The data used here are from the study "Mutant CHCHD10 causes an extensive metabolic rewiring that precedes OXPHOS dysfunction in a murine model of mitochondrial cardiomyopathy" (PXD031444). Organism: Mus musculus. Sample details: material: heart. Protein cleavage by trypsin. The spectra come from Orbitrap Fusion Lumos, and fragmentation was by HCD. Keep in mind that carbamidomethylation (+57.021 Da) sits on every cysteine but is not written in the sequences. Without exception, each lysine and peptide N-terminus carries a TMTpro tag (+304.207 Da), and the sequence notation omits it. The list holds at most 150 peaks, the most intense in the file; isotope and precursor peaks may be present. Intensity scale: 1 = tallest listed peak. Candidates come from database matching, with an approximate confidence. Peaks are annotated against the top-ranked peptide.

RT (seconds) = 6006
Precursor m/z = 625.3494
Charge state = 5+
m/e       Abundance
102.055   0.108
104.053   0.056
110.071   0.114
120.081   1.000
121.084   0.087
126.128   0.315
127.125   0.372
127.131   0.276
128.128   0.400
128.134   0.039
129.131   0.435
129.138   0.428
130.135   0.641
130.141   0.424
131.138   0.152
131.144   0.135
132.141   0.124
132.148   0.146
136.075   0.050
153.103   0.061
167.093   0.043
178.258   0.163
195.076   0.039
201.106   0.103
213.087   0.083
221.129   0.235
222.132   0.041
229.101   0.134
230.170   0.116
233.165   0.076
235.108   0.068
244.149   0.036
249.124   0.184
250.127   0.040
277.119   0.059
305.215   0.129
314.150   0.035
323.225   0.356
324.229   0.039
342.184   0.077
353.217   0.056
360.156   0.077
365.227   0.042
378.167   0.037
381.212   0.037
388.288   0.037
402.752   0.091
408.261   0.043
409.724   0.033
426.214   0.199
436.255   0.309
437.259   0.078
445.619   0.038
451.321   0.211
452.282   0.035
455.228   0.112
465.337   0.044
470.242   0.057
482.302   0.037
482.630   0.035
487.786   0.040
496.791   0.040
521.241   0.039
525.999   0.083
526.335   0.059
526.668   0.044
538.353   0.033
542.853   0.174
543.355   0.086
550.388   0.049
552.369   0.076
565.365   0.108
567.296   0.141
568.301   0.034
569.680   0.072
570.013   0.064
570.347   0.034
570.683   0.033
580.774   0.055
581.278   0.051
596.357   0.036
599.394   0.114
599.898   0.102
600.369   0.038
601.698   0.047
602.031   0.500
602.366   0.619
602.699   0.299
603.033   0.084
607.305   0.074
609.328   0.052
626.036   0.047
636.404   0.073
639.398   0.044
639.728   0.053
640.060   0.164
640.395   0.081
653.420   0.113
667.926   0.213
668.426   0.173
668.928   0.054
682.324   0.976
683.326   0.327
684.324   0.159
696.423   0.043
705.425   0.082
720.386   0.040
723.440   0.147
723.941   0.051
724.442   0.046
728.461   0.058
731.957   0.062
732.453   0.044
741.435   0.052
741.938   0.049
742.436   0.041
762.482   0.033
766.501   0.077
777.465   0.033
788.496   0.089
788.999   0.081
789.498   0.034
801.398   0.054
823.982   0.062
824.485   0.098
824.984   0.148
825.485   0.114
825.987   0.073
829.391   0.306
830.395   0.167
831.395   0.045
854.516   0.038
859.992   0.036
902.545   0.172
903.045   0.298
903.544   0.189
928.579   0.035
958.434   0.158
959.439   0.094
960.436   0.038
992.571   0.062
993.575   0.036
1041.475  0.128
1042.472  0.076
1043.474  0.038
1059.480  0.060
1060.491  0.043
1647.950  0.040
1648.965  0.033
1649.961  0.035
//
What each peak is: 102.055 is Imm-E, 104.053 is Imm-M, 110.071 is Imm-H, 120.081 is Imm-F, 121.084 is Imm-F isotope, 126.128 is tag reporter, 127.125 is tag reporter, 127.131 is tag reporter, 128.128 is tag reporter, 128.134 is tag reporter, 129.131 is tag reporter, 129.138 is tag reporter, 130.135 is tag reporter, 130.141 is tag reporter, 131.138 is tag reporter, 131.144 is tag reporter, 132.141 is tag reporter, 132.148 is tag reporter, 201.106 is internal-PM-CO, 221.129 is internal-TF-CO, 222.132 is internal-TF-CO isotope, 229.101 is internal-PM, 249.124 is internal-TF, 250.127 is internal-TF isotope, 277.119 is internal-FE, 305.215 is cleaved tag, 342.184 is internal-LPM, 360.156 is internal-FET-H2O, 378.167 is internal-FET, 408.261 is a1, 436.255 is b1, 437.259 is b1 isotope, 445.619 is y6+++, 451.321 is y1, 470.242 is internal-PMLQ, 525.999 is y8+++, 526.335 is y8+++ isotope, 526.668 is y8+++ 2nd isotope, 542.853 is y4++, 543.355 is y4++ isotope, 565.365 is y2, 567.296 is b2, 568.301 is b2 isotope, 569.680 is y9+++, 570.013 is y9+++ isotope, 570.347 is y9+++ 2nd isotope, 570.683 is y9+++ 3rd isotope, 599.394 is y5++, 599.898 is y5++ isotope, 602.031 is y10+++, 602.366 is y10+++ isotope, 602.699 is y10+++ 2nd isotope, 603.033 is y10+++ 3rd isotope, 607.305 is internal-PMLQH, 667.926 is y6++, 668.426 is y6++ isotope, 668.928 is y6++ 2nd isotope, 682.324 is b3, 683.326 is b3 isotope, 684.324 is b3 2nd isotope, 720.386 is internal-PMLQHI, 723.440 is y7-NH3++, 723.941 is y7-NH3++ isotope, 724.442 is y7-NH3++ 2nd isotope, 731.957 is y7++, 732.453 is y7++ isotope, 788.496 is y8++, 788.999 is y8++ isotope, 789.498 is y8++ 2nd isotope, 801.398 is a4, 829.391 is b4, 830.395 is b4 isotope, 831.395 is b4 2nd isotope, 902.545 is y10++, 903.045 is y10++ isotope, 903.544 is y10++ 2nd isotope, 958.434 is b5, 959.439 is b5 isotope, 960.436 is b5 2nd isotope, 1041.475 is b6-H2O, 1042.472 is b6-H2O isotope, 1043.474 is b6-H2O 2nd isotope, 1059.480 is b6, 1060.491 is b6 isotope
Ranking:
1. MMDFETFLPMLQHISKNK | 0.99
Formula: C123[13C]21H231N27[15N]6O36S3
Calculated mass: 3121.6948 Da
Precursor mass error: +5.1 ppm
Intensity explained: 77%
Backbone bonds with an ion: 15 of 17
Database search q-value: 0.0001
Protein match: Myosin light chain 3 (Myl3, P09542)
Protein positions: 117-134
Protein's organism: Mus musculus
Neutral mass: 3121.711 Da
Residues whose order the peaks leave open: F7-L8, S15-K16